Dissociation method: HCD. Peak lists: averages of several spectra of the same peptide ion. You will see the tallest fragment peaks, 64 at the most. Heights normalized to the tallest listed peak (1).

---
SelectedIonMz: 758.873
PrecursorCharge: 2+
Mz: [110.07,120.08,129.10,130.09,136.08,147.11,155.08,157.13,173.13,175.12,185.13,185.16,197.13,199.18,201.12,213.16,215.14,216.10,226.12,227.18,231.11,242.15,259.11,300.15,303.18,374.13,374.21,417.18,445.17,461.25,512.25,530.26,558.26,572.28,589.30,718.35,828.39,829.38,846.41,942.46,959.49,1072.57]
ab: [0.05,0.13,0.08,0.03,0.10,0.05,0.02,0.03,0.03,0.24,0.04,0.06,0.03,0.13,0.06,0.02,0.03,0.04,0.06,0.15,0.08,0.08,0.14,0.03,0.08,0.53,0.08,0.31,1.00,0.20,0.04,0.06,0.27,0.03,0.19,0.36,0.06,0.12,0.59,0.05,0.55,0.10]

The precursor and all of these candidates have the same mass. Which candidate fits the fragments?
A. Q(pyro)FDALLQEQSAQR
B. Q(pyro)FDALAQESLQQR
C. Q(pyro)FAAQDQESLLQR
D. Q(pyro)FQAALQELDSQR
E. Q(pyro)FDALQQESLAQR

A, peptide Q(pyro)FDALLQEQSAQR. Matched b and y ions stand at 12 for A, 8 for B, 3 for C, 4 for D and 9 for E.

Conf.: 99%
Peak annotations: 120.08 (immonium F), 157.13 (internal-AL-CO), 175.12 (y1), 185.13 (internal-AL), 199.18 (internal-LL-CO), 216.10 (internal-QS), 227.18 (internal-LL), 231.11 (a2), 242.15 (internal-LQ), 259.11 (b2), 300.15 (internal-DAL), 303.18 (y2), 374.13 (b3), 417.18 (a4), 445.17 (b4), 461.25 (y4), 530.26 (a5), 558.26 (b5), 572.28 (y5-NH3), 589.30 (y5), 718.35 (y6), 828.39 (y7-H2O), 829.38 (y7-NH3), 846.41 (y7), 942.46 (y8-NH3), 959.49 (y8), 1072.57 (y9)